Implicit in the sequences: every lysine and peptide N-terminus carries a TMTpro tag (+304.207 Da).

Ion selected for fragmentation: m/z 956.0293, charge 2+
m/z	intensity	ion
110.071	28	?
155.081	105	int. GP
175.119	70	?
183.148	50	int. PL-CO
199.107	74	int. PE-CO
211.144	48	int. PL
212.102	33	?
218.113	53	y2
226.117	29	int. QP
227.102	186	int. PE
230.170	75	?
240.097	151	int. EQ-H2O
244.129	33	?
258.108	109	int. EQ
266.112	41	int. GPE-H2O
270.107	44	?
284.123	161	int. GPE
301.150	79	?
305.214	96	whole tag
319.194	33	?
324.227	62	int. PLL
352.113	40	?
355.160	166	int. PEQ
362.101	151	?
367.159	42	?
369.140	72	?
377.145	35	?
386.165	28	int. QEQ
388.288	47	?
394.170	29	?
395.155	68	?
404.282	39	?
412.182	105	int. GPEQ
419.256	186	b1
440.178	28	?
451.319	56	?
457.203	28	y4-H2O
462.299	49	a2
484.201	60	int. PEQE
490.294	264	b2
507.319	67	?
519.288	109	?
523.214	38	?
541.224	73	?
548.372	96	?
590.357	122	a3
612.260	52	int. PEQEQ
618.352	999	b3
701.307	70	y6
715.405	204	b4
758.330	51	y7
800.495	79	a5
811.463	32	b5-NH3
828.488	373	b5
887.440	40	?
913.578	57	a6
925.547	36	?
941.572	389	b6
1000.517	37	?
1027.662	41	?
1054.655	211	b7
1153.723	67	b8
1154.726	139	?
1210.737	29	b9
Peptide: NAQPLLLVGPEQEQA, probability 99%
Calculated mass: 1910.0434 Da
Error: +0.3 ppm
Matched intensity: 74%
Backbone bonds with an ion: 10 of 14
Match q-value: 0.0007
Organism: Mus musculus
Residues the ladder does not order: P10-E13, Q14-A15

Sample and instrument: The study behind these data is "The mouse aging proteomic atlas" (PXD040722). Sample from Mus musculus. The sample: strain: C57BL/6J; genotype: wild type; mixed in run: ages 6, 15, 24 and 30 months. The sample was digested using trypsin. MS used: Orbitrap Fusion Lumos.